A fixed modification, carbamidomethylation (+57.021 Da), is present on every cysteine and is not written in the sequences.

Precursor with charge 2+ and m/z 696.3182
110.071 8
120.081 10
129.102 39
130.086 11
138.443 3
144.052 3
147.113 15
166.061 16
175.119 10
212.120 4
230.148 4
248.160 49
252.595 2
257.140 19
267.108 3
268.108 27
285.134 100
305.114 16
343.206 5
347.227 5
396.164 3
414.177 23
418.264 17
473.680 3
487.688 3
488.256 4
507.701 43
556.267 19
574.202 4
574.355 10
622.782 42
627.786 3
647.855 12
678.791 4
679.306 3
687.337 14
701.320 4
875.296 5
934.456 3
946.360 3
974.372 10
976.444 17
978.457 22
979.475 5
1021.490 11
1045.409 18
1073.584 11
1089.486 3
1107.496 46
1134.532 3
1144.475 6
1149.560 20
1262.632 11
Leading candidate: FHECEDGVAVTK
Assignment confidence: confident, 99%
Intensity explained: 63%; Precursor neutral mass: 1390.622 Da
Peak annotations:
110.071 8 immonium H
120.081 10 immonium F
129.102 39 y1-H2O
130.086 11 y1-NH3
138.443 3 none
144.052 3 none
147.113 15 y1
166.061 16 none
175.119 10 none
212.120 4 none
230.148 4 y2-H2O
248.160 49 y2
252.595 2 none
257.140 19 a2
267.108 3 int(HE)
268.108 27 none
285.134 100 b2
305.114 16 none
343.206 5 none
347.227 5 y3
396.164 3 b3-H2O
414.177 23 b3
418.264 17 y4
473.680 3 none
487.688 3 b8++
488.256 4 none
507.701 43 none
556.267 19 none
574.202 4 b4
574.355 10 y6
622.782 42 y11++
627.786 3 none
647.855 12 none
678.791 4 none
679.306 3 none
687.337 14 none
701.320 4 none
875.296 5 b7
934.456 3 none
946.360 3 none
974.372 10 b8
976.444 17 none
978.457 22 y9
979.475 5 none
1021.490 11 none
1045.409 18 b9
1073.584 11 none
1089.486 3 y10-H2O
1107.496 46 y10
1134.532 3 none
1144.475 6 b10
1149.560 20 none
1262.632 11 none

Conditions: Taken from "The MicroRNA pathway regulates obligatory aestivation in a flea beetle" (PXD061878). Species: Psylliodes chrysocephalus. The peptides result from digestion with trypsin. The instrument in this experiment was Q Exactive; ions were fragmented by HCD.